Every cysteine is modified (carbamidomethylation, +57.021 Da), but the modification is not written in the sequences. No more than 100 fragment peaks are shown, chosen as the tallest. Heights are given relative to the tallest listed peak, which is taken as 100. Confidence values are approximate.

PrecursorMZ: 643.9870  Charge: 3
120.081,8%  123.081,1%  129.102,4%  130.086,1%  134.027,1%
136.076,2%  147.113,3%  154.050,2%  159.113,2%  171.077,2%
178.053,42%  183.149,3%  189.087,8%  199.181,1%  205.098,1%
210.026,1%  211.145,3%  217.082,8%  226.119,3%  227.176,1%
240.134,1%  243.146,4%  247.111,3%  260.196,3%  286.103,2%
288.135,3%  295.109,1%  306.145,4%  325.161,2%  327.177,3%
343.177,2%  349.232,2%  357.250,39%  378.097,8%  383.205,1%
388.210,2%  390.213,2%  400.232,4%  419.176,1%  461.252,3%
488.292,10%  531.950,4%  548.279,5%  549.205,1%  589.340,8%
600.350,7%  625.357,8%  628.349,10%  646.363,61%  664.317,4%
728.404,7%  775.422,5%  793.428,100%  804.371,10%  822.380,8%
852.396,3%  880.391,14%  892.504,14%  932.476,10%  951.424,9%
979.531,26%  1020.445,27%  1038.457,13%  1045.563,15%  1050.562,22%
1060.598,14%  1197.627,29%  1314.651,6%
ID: SECIN[Deamidated]KFASVFGTMPLK
P(correct): 85%
Other candidates: none in contention
Mods: deamidation on N5
Bond coverage: 12 of 16
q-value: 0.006
Protein: Exostosin-2 (EXT2, Q93063)
Residues: 674-690
Observed mass: 1928.939 Da
Stretches of unproven order: S1-E2, C3-K6
Peak labels: [(793.428, "y7"), (646.363, "y6"), (357.250, "y3"), (1197.627, "y11"), (1020.445, "b9-H2O"), (979.531, "y9"), (1050.562, "y10"), (880.391, "b7"), (892.504, "y8"), (1038.457, "b9"), (488.292, "y4"), (628.349, "y6-H2O"), (951.424, "b8"), (589.340, "y5"), (120.081, "F immonium"), (189.087, "a2"), (217.082, "b2"), (775.422, "y7-H2O"), (129.102, "y1-H2O"), (306.145, "internal-FAS"), (211.145, "internal-PL"), (147.113, "y1"), (288.135, "internal-FAS-H2O"), (183.149, "internal-PL-CO"), (852.396, "a7"), (260.196, "y2"), (388.210, "y7-H2O 2+"), (130.086, "y1-NH3"), (205.098, "internal-FG")]

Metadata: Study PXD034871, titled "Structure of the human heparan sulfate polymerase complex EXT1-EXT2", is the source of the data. The sample was sourced from Homo sapiens. Conditions of this sample: strain: FreeStyle 293-F; material: purified recombinant protein complex (EXT1-EXT2); genotype: co-expression of N-terminally truncated EXT1 and EXT2 (His-tagged, secreted); extract: in-gel trypsin digest. Cleavage enzyme: trypsin. MS instrument: Q Exactive.